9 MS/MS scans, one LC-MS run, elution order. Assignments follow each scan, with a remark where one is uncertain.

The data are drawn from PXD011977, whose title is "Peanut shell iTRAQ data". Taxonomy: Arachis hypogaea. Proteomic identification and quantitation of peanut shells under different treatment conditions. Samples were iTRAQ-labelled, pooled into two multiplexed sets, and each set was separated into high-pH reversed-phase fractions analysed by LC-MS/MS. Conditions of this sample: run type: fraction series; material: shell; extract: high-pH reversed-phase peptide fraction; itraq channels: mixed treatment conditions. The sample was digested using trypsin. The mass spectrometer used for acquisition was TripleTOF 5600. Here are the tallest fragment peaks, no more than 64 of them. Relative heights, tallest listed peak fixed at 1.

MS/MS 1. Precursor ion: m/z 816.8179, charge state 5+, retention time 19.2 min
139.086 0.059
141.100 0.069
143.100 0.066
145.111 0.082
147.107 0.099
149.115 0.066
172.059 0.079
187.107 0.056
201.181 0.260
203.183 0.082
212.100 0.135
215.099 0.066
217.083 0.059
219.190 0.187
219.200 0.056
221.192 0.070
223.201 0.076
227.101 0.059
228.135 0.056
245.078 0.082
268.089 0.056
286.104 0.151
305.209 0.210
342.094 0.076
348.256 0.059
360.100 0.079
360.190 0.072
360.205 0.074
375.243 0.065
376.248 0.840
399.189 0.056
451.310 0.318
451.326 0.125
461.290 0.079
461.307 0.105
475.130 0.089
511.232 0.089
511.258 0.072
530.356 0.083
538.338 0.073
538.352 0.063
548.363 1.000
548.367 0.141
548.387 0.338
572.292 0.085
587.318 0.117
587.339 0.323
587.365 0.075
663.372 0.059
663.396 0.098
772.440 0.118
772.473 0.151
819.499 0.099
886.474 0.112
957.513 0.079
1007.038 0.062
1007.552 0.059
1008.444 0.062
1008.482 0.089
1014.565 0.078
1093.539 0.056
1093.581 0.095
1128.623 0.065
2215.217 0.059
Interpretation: (+304.21)-APNLAN(+0.98)AGPK(+304.21)PESSSIAQDDEDVDETGVDPK(+304.21) (prob. 75%)
Fragment annotation:
  451.326 y1
  548.367 y2
  663.396 y3
  819.499 y5
  376.248 b1
  587.339 b3
  957.513 b7
  1014.565 b8
  2215.217 b17
  530.356 y2-H2O
  1093.581 b9-H2O
  1007.038 b15-H2O++
  1007.552 b15-NH3++
  348.256 a1
  342.094 internal DDE-H2O
  360.100 internal DDE
  475.130 internal DDED
  305.209 tag ion

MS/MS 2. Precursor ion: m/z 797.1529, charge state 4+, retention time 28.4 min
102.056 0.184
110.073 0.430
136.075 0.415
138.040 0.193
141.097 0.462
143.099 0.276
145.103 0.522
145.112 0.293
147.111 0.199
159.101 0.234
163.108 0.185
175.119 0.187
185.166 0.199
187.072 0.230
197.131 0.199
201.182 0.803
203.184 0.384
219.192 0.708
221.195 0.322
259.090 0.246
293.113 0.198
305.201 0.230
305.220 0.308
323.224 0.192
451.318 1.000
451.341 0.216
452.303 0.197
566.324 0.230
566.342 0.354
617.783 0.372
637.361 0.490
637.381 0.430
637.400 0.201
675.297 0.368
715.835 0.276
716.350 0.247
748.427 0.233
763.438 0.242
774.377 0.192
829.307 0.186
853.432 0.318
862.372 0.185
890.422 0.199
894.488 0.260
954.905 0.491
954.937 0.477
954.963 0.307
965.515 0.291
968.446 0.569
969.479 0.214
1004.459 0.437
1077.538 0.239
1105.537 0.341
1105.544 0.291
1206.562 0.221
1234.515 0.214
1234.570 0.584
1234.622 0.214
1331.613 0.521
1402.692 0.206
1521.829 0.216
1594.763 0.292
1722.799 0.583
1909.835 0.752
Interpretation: (+304.21)-TGNFEDHEPVYEGEVVLAEQADK(+304.21) picked at isotope +1 (prob. 99%)
Elemental formula: C126[13C]14H214N34[15N]2O48; Calculated monoisotopic mass: 3183.5822 Da; Organism: Arachis hypogaea; Stretches of unproven order: T1-E5, Y11-E12, V16-L17, E19-Q20
Fragment annotation:
  451.318 y1
  566.342 y2
  637.381 y3
  894.488 y5
  965.515 y6
  853.432 b5
  968.446 b6
  1105.537 b7
  1234.570 b8
  617.783 b8++
  1331.613 b9
  715.835 b10++
  1722.799 b12
  890.422 b13++
  954.937 b14++
  1004.459 b15++
  748.427 y4-NH3
  1206.562 a8
  675.297 internal PVYEGE
  102.056 immonium E
  110.073 immonium H
  136.075 immonium Y

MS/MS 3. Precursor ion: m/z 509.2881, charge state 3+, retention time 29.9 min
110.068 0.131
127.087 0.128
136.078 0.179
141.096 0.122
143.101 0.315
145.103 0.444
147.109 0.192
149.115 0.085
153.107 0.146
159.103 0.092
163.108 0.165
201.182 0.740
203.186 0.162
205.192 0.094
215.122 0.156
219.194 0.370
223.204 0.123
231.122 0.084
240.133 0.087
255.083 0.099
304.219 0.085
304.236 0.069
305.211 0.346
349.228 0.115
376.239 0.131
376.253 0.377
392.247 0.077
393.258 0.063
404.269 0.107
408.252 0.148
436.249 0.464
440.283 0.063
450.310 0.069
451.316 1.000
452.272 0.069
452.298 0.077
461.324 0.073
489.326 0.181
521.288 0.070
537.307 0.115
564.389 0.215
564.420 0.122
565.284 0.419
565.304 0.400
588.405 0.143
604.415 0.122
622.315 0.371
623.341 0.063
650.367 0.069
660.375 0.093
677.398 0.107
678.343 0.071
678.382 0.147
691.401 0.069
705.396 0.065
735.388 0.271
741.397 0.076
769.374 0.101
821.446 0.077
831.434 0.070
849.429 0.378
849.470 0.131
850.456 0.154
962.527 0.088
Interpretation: (+304.21)-AMDFFTGK(+304.21) picked at isotope +1 (prob. 90%)
Elemental formula: C56[13C]14H109N15[15N]2O18S; Calculated monoisotopic mass: 1523.8268 Da; Stretches of unproven order: M2-D3, F5-G7
Fragment annotation:
  451.316 y1
  452.272 y5++
  376.253 b1
  622.315 b3
  769.374 b4
  305.211 tag ion

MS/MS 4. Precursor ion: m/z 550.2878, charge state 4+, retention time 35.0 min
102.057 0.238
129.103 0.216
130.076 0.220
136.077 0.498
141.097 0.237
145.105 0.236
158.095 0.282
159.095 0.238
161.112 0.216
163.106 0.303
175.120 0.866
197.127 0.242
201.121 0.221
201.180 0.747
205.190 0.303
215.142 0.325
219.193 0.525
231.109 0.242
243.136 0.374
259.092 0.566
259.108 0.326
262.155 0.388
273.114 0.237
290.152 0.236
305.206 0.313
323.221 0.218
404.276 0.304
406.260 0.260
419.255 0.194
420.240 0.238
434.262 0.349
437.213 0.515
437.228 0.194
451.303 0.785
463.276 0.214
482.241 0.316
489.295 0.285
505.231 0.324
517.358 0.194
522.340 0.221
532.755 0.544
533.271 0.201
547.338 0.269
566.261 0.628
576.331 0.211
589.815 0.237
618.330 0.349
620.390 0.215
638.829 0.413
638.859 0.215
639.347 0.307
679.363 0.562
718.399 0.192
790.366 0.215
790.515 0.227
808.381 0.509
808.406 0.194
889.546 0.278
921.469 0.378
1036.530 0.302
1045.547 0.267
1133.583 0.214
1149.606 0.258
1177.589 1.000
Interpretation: (+304.21)-DEREETLVLEIEFDR picked at isotope +1 (prob. 99%)
Elemental formula: C88[13C]7H153N24[15N]O34; Calculated monoisotopic mass: 2196.1217 Da; Organism: Arachis hypogaea; Stretches of unproven order: E2-E5, E10-I11, F13-D14
Fragment annotation:
  175.120 y1
  437.213 y3
  566.261 y4
  808.381 y6
  921.469 y7
  420.240 b1
  482.241 b5++
  532.755 b6++
  1177.589 b7
  638.829 b8++
  158.095 y1-NH3
  273.114 y2-NH3
  790.366 y6-H2O
  1149.606 a7
  505.231 internal IEFD

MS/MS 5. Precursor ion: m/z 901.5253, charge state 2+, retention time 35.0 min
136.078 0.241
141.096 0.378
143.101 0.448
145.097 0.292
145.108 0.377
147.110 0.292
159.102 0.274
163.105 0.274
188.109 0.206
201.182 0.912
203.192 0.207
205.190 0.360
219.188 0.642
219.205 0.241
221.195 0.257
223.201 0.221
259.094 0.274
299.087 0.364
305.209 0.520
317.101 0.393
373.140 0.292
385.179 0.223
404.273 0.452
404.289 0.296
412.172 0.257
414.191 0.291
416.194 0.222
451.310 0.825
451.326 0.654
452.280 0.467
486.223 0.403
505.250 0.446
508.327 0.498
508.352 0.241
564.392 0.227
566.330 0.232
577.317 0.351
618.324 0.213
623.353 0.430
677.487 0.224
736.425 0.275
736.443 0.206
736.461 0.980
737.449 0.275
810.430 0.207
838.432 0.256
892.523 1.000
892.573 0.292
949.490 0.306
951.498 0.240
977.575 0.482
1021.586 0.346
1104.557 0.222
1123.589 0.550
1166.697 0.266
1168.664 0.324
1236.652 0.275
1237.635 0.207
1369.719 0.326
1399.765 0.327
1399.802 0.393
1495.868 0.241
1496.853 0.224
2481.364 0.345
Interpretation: (+304.21)-SNAGGFLGDLIK(+304.21) picked at isotope +2 (prob. 70%)
Fragment annotation:
  451.326 y1
  564.392 y2
  677.487 y3
  1166.697 y8
  577.317 b3
  838.432 b6
  1123.589 b9
  1236.652 b10

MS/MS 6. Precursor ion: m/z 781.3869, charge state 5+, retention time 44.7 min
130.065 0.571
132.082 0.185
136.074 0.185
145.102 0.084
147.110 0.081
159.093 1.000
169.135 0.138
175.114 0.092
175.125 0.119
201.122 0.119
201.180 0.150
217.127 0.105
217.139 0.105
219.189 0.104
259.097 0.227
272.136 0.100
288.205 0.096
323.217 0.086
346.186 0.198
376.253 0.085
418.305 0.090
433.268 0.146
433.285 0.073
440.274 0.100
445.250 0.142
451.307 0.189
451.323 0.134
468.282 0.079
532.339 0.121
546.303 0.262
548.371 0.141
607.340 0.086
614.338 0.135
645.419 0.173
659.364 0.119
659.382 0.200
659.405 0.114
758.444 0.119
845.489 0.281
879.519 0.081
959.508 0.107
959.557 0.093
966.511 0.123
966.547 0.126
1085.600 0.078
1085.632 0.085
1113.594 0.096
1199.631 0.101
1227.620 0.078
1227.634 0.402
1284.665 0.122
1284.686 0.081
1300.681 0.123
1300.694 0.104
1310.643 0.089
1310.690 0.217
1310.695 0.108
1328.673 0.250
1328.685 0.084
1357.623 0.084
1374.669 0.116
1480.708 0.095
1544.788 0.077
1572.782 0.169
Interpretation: (+304.21)-YRPSSAFNTPFWTTNSGNPVWNN(+0.98)NSVLTVGNR (prob. 40%) / (+304.21)-YRPSSAFNTPFWTTNSGNPVWNNN(+0.98)SVLTVGNR (prob. 20%) / (+304.21)-YRPSSAFNTPFWTTNSGNPVWN(+0.98)NNSVLTVGNR (prob. 20%)
Positional isomers that this scan does not fully resolve.
Fragment annotation, assuming the first:
  346.186 y3
  445.250 y4
  546.303 y5
  659.382 y6
  758.444 y7
  845.489 y8
  959.508 y9
  1374.669 y12
  468.282 b1
  966.547 b6
  1113.594 b7
  1227.634 b8
  1328.685 b9
  1572.782 b11
  272.136 y2-NH3
  1357.623 y12-NH3
  607.340 b2-NH3
  1310.690 b9-H2O
  440.274 a1
  1085.600 a7
  1300.694 a9
  201.122 internal TV
  136.074 immonium Y
  159.093 immonium W

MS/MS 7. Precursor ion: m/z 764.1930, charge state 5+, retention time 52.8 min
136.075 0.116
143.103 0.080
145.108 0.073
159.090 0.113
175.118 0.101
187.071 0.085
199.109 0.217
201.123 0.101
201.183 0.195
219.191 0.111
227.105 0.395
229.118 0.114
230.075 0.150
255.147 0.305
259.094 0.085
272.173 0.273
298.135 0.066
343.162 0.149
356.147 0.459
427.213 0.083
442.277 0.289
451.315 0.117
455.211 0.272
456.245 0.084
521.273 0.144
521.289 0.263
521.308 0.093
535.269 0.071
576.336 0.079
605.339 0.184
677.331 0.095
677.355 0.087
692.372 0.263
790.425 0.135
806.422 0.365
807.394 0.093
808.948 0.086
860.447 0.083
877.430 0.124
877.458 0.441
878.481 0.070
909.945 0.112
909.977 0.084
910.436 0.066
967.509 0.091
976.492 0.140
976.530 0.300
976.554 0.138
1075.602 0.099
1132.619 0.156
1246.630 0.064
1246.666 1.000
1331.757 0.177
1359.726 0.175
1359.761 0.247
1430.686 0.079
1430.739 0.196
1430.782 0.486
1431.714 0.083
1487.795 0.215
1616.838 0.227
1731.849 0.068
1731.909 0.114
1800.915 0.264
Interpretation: (+304.21)-TDSRPSIANLAGEN(+0.98)SIIDNLPEEVVANSYGLPR (prob. 55%) / (+304.21)-TDSRPSIANLAGENSIIDNLPEEVVANSYGLPR picked at isotope +1 (prob. 25%) / (+304.21)-TDSRPSIANLAGENSIIDN(+0.98)LPEEVVANSYGLPR (prob. 15%)
Fragment annotation, assuming the first:
  175.118 y1
  272.173 y2
  442.277 y4
  605.339 y5
  692.372 y6
  806.422 y7
  877.458 y8
  976.530 y9
  1075.602 y10
  1430.739 y13
  521.289 b2
  1132.619 b8
  1246.666 b9
  1359.761 b10
  1430.782 b11
  1487.795 b12
  1616.838 b13
  1731.909 b14
  909.945 b15++
  255.147 y2-NH3
  1800.915 b15-H2O
  1331.757 a10
  187.071 internal GE
  199.109 internal PE-CO
  201.123 internal SI
  227.105 internal PE
  229.118 internal ID
  259.094 internal EE
  343.162 internal IDN
  356.147 internal PEE
  455.211 internal PEEV
  456.245 internal IIDN
  136.075 immonium Y

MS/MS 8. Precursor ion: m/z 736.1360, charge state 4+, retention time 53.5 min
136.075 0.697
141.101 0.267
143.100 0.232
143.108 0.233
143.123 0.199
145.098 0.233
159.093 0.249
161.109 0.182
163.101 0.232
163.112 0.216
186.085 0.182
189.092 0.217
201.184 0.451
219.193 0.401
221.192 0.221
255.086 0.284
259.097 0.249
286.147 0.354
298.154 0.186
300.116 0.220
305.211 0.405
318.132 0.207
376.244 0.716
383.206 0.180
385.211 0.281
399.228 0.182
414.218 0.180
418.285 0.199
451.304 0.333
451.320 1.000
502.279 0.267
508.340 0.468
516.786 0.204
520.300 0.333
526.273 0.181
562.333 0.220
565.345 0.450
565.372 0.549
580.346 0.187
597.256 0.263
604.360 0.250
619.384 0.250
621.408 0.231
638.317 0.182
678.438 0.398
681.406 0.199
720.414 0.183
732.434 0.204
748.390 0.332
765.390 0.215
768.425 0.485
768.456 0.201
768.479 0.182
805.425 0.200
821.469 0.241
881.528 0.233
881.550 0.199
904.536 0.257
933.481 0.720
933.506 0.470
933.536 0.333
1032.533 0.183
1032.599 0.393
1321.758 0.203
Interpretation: AVDLLYDTALISSGFTPDSPAELGGK(+304.21) (prob. 60%)
Fragment annotation:
  451.320 y1
  508.340 y2
  565.372 y3
  678.438 y4
  399.228 b4
  136.075 immonium Y

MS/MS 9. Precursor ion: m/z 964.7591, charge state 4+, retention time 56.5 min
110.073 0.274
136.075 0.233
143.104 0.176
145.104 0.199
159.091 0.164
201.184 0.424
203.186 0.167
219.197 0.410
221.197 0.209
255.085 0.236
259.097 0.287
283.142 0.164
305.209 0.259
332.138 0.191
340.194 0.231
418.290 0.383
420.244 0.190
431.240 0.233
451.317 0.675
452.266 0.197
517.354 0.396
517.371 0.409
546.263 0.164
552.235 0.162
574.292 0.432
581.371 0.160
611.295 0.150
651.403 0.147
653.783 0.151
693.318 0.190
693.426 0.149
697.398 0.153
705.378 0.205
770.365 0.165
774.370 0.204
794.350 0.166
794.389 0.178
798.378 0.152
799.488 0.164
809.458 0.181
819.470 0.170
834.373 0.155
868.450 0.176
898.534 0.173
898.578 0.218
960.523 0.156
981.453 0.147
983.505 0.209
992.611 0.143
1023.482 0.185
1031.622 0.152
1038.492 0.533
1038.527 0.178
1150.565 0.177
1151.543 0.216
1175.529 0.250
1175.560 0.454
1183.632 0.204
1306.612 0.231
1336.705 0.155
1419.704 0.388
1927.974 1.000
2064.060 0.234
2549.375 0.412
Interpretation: (+304.21)-LGDDEFGHMLAGILK(+304.21)EN(+0.98)GVVADGITFDQGAR picked at isotope +1 (prob. 50%) / (+304.21)-LGDDEFGHMLAGILK(+304.21)ENGVVADGITFDQGAR picked at isotope +2 (prob. 35%)
Either deamidation, or the instrument picked a heavier isotope.
Fragment annotation, assuming the first:
  431.240 y4
  546.263 y5
  693.318 y6
  794.389 y7
  1150.565 y11
  2549.375 y22
  418.290 b1
  705.378 b4
  1038.492 b7
  1175.560 b8
  1306.612 b9
  1419.704 b10
  774.370 b12++
  983.505 b23+++
  2064.060 y17-H2O
  110.073 immonium H